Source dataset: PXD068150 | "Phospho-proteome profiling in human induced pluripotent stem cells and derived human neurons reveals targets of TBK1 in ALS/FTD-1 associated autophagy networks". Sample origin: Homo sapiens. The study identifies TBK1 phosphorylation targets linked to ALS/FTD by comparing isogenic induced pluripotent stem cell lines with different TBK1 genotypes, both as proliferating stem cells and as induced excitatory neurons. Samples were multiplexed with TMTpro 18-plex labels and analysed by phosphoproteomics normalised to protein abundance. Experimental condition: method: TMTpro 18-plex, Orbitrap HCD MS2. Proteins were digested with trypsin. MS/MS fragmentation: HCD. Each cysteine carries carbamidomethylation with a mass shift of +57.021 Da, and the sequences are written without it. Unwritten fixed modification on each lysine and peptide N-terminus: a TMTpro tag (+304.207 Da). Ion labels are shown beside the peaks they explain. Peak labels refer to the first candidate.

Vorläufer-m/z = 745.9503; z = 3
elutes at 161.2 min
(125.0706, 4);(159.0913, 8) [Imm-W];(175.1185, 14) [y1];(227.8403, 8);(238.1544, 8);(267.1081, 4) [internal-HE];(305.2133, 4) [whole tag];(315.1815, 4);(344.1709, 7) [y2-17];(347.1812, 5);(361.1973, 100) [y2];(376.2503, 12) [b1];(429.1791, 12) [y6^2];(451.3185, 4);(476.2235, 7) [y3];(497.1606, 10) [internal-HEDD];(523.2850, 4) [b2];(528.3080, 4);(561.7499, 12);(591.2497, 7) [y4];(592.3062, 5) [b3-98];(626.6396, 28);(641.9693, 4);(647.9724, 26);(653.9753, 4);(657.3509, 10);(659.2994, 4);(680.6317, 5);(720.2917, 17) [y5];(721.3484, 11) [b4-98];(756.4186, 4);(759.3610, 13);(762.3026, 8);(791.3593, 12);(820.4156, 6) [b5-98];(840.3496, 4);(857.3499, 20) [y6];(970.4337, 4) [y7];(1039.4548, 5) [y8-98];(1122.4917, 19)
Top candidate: AM[Oxidation]S[Phospho]EVT[Phospho]S[Phospho]LHEDDWR
Est. probability: 98%
Competing matches: nothing close
Elemental formula: C78[13C]7H134N21[15N]2O39P3S
Protein match: Lipolysis-stimulated lipoprotein receptor (LSR, Q86X29)
Location: 430-443
Precursor neutral mass: 2234.829 Da